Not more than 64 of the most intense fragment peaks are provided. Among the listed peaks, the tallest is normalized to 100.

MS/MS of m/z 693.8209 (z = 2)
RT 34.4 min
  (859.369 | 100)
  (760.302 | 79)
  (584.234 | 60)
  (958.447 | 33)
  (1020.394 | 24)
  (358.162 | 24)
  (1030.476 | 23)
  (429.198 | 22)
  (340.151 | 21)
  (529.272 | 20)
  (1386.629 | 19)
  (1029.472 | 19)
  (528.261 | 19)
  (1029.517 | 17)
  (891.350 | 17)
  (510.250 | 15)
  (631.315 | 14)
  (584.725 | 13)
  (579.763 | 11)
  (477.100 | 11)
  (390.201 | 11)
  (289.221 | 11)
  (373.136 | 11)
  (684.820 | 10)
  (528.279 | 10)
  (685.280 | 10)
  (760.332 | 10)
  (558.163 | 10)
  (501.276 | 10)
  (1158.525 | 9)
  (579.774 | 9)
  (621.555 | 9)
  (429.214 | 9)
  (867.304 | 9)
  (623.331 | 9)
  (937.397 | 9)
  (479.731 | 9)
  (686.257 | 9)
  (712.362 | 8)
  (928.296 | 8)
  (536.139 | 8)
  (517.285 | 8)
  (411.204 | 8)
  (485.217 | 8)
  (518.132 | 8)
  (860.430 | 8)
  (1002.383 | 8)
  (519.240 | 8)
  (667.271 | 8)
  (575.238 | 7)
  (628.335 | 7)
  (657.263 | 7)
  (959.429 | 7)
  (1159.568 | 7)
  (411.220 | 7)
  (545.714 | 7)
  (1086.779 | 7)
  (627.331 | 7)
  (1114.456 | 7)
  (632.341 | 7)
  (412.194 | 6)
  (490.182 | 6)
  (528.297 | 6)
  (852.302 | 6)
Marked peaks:
y6: 760.30
y7 +V: 859.37
y8 +V: 958.45
y8 2+: 479.73
y9 +A: 1029.47
y10 +E: 1158.53
y10 2+: 579.76
b3 +EVE: 358.16
b4 +A: 429.20
b5 +V: 528.26
b6 +V: 627.33
b3-H2O: 340.15
b5-H2O: 510.25
parent-H2O 2+: 684.82
parent: 1386.63
y9 iso1: 1030.48
Top hit: EVEAVVY(+79.97)LGDGR (90%)
PTMs: phosphorylation on Y7; Elemental formula: C57H92N15O23P; Calculated mass: 1385.6228 Da; Precursor error: +3.2 ppm; Intensity explained: 45%; Cleavages seen: 5 of 11; Source protein: 2-(3-amino-3-carboxypropyl)histidine synthase subunit 1 (DPH1, Q9BZG8); Location: 222-233; Organism: Homo sapiens; Precursor neutral mass: 1385.627 Da; Order taken from the database: E1-V2, Y7-R12

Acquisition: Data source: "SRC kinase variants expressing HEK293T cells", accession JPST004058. Sample from Homo sapiens. Conditions of this sample: strain: HEK293T; material: cell lysate; extract: TiO2 phosphopeptide enrichment. Cleaved with trypsin.